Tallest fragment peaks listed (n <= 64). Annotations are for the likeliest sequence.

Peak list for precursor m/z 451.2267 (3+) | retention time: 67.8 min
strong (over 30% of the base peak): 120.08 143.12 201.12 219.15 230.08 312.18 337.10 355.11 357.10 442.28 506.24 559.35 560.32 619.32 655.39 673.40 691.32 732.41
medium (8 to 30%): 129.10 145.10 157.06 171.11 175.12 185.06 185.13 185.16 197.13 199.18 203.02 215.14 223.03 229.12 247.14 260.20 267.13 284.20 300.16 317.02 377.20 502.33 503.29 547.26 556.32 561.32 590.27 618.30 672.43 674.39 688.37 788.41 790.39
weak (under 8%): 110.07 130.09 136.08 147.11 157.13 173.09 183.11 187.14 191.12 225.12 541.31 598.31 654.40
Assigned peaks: Imm-H (110.07), Imm-F (120.08), Imm-Y (136.08), y1 (175.12), a2 (215.14), b2-H2O (225.12), y2 (312.18), y4 (590.27), y5 (691.32), y6 (790.39)
Putative peptide: ELTAFVTYDHR (prob. 90%)
Elemental formula: C61H90N16O19; Theoretical neutral mass: 1350.6568 Da; Precursor error: +1.1 ppm; Share of listed intensity explained: 12%; Cleavages seen: 5 of 10; From protein: Ribonuclease VapC47 (vapC47, P9WF49); Location: 107-117; Order taken from the database: E1-F5, Y8-D9
Apparently also in the isolation window: AVILEAMR/2 at m/z 451.76, with b2 (171.11), b3 (284.20), y3 (377.20), y4 (506.24), y5 (619.32), y6 (732.41)

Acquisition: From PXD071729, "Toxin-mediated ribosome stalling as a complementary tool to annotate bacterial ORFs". The sample was prepared from Mycobacterium tuberculosis H37Rv. The protease here was trypsin. The mass spectrometer used for acquisition was Orbitrap Eclipse.